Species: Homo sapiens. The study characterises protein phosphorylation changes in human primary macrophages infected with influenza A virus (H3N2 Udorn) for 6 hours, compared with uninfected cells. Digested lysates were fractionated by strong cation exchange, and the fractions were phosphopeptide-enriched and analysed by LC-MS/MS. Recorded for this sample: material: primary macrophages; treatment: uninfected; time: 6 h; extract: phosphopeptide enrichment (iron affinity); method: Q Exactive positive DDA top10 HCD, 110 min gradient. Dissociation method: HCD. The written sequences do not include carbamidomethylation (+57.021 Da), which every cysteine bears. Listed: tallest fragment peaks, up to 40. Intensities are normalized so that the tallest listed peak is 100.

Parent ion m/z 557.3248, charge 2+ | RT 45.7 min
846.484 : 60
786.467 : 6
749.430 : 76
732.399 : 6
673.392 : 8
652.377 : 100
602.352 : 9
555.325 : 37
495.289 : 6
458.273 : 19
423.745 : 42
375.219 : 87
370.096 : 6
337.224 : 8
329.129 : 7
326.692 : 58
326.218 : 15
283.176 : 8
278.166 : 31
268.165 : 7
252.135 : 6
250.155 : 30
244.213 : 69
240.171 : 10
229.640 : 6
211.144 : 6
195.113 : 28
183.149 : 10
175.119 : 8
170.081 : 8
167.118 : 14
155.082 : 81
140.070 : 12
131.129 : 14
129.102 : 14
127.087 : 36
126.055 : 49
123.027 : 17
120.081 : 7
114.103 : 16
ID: GPLPPPPPVSR (0.99)
PTMs: none; Calculated mass: 1112.6342 Da; Backbone bonds with an ion: 7 of 10; Protein match: WAS/WASL-interacting protein family member 1 (WIPF1, O43516); Position in protein: 377-387; Measured neutral mass: 1112.635 Da
Assigned peaks: 175.119 -> y1, 458.273 -> y4, 555.325 -> y5, 278.166 -> y5²⁺, 652.377 -> y6, 326.692 -> y6²⁺, 749.430 -> y7, 375.219 -> y7²⁺, 846.484 -> y8, 423.745 -> y8²⁺, 155.082 -> b2, 268.165 -> b3, 732.399 -> y7-NH3, 250.155 -> b3-H2O, 127.087 -> a2, 240.171 -> a3, 167.118 -> int. PP-CO, 183.149 -> int. PL-CO, 195.113 -> int. PP, 211.144 -> int. PL